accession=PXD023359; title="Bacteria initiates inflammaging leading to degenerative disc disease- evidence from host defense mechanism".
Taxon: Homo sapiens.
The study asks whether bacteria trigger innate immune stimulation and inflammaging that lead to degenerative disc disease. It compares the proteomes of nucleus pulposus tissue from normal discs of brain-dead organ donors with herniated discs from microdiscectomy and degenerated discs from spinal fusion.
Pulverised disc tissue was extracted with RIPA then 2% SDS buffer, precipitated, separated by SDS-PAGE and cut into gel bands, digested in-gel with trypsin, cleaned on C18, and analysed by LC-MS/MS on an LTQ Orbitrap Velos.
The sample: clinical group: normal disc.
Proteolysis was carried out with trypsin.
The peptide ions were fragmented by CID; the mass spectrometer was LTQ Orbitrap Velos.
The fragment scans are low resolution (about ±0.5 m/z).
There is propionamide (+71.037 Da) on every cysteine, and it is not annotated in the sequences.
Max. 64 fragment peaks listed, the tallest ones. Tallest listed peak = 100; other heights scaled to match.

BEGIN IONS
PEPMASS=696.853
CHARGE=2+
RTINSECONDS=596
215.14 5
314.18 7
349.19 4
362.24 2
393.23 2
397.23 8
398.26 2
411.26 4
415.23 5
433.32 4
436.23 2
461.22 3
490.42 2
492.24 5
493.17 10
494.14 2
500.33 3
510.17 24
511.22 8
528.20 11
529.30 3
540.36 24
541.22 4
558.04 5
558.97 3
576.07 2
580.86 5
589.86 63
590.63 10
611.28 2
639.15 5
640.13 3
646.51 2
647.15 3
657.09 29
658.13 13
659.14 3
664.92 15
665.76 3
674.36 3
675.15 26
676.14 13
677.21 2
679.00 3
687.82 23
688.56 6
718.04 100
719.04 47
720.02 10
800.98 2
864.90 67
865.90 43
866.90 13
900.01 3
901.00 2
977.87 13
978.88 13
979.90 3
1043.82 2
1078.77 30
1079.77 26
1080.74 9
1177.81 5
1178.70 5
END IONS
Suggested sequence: TLVTIM[Oxidation]PQGSCR [0.99]
Modifications: oxidation on M6; Elemental formula: C57H101N17O19S2; Share of listed intensity explained: 70%; Bonds covered: 8 of 11; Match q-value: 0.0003; Protein's organism: Homo sapiens; Neutral mass: 1391.691 Da
Annotated peaks:
m/z 215.14: b2
m/z 314.18: b3
m/z 349.19: y2
m/z 397.23: b4-18
m/z 398.26: b4-18 isotope
m/z 415.23: b4
m/z 436.23: y3
m/z 493.17: y4
m/z 494.14: y4 isotope
m/z 500.33: a5
m/z 510.17: b5-18
m/z 511.22: b5-18 isotope
m/z 528.20: b5
m/z 529.30: b5 isotope
m/z 540.36: y9^2+
m/z 589.86: y10^2+
m/z 647.15: a6
m/z 657.09: b6-18
m/z 658.13: b6-18 isotope
m/z 675.15: b6
m/z 676.14: b6 isotope
m/z 687.82: precursor-18^2+
m/z 718.04: y6
m/z 719.04: y6 isotope
m/z 864.90: y7
m/z 865.90: y7 isotope